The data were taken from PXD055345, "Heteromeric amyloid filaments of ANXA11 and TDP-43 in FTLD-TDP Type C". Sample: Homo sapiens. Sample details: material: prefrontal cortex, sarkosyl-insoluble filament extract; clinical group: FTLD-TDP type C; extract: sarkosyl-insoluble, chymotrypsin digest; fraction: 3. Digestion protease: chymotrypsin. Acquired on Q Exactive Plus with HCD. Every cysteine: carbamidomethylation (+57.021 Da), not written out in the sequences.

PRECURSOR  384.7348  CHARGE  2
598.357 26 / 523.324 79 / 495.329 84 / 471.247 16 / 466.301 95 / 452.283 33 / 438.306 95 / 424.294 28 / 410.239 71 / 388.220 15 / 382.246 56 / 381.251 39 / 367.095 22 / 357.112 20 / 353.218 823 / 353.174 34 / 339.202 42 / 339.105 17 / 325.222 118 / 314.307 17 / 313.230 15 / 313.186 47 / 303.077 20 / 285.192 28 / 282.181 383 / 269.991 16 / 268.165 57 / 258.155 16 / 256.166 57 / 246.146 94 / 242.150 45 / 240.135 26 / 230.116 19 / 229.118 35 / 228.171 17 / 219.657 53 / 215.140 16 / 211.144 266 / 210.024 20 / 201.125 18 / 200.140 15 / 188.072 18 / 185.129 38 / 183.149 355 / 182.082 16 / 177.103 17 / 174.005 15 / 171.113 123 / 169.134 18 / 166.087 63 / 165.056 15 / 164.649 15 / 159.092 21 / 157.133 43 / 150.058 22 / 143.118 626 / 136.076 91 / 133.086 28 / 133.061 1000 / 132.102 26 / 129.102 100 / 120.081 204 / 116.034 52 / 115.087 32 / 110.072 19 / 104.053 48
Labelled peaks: y1 +N at 133.061, y2 +I at 246.146, y4 +AA at 388.220, y6 +PI at 598.357, b2 +GL at 171.113, b3 +P at 268.165, b4 +I at 381.251, b5 +A at 452.283, b6 +A at 523.324, y1-NH3 at 116.034, y2-NH3 at 229.118, a2 at 143.118, a5 at 424.294, a6 at 495.329, internal-IAA at 256.166, internal-PIA at 282.181, internal-PIAA at 353.218, internal-PIAAI at 466.301
Best candidate: GLPIAAIN
Certainty: highly likely
Other candidates: LPGLAANI [less likely]
The fragments do not clearly separate these candidates.
Molecular formula: C35H61N9O10; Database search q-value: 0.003; From protein: Mitochondrial pyruvate carrier 1 (MPC1, Q9Y5U8); Residues: 35-42; Taxon: Homo sapiens; Termini: one end was not made by the enzyme; Order not shown by the fragments: G1-L2